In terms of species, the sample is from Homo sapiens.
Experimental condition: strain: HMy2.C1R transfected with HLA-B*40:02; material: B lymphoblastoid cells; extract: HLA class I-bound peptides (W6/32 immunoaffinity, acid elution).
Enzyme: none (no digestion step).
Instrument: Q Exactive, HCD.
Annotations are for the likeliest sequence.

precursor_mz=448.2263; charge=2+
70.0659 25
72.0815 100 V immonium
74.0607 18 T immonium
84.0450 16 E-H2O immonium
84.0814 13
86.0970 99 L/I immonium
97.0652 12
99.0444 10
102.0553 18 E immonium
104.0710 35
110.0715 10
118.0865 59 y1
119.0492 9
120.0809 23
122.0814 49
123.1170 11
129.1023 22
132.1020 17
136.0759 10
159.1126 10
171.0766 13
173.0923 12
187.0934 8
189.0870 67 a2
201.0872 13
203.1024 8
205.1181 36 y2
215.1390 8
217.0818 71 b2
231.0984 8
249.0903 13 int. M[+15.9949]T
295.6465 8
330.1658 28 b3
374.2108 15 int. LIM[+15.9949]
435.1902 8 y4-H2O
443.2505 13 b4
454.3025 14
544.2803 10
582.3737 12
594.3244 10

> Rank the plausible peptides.
#1 SELIM[+15.9949]TSV - confident, 99%

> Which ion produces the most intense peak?
At m/z 72.0815: V immonium, corresponding to the immonium ion of valine.

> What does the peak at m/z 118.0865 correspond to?
m/z 118.0865: y1, the last residue (V), charge 1+.